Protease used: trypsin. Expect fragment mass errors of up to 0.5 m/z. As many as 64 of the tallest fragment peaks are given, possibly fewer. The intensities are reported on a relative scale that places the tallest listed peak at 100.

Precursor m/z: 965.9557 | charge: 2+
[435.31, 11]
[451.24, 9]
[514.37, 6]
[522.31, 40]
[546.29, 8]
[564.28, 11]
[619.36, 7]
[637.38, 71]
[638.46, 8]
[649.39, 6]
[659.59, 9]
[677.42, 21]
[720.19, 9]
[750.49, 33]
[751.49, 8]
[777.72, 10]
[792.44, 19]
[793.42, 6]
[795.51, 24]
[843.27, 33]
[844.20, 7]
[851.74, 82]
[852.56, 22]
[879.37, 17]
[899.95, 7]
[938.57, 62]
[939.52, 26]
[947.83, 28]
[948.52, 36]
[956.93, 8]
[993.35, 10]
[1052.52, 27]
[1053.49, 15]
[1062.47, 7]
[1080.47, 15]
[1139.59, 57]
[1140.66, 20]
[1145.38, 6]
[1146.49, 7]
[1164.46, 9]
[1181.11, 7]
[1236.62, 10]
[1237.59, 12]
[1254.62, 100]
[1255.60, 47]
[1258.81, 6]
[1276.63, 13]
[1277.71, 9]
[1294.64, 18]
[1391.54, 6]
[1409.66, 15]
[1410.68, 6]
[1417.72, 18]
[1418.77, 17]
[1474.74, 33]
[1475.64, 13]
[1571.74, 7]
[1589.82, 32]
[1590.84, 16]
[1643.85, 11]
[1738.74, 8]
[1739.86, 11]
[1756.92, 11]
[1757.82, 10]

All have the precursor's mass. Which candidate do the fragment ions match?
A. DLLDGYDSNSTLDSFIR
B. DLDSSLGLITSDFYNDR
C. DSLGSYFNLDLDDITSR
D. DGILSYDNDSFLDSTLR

Selected: A, DLLDGYDSNSTLDSFIR. Per candidate, the matched b and y ions number 24 for A, 3 for B, 1 for C and 8 for D.

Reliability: 99%
Annotation: 435.31 -> y3, 514.37 -> b5, 522.31 -> y4, 619.36 -> y5-H2O, 637.38 -> y5, 638.46 -> y5 isotope, 649.39 -> a6, 677.42 -> b6, 750.49 -> y6, 751.49 -> y6 isotope, 792.44 -> b7, 793.42 -> b7 isotope, 795.51 -> y14++, 851.74 -> y15++ or y7, 879.37 -> b8, 938.57 -> y8, 939.52 -> y8 isotope, 956.93 -> p-H2O++, 993.35 -> b9, 1052.52 -> y9, 1053.49 -> y9 isotope, 1062.47 -> b10-H2O, 1080.47 -> b10, 1139.59 -> y10, 1140.66 -> y10 isotope, 1164.46 -> b11-NH3, 1236.62 -> y11-H2O, 1237.59 -> y11-NH3, 1254.62 -> y11, 1255.60 -> y11 isotope, 1276.63 -> b12-H2O, 1277.71 -> b12-H2O isotope, 1294.64 -> b12, 1391.54 -> b13-H2O, 1409.66 -> b13, 1410.68 -> b13 isotope, 1417.72 -> y12, 1418.77 -> y12 isotope, 1474.74 -> y13, 1475.64 -> y13 isotope, 1571.74 -> y14-H2O, 1589.82 -> y14, 1590.84 -> y14 isotope, 1643.85 -> b15, 1738.74 -> b16-H2O, 1739.86 -> b16-NH3, 1756.92 -> b16, 1757.82 -> b16 isotope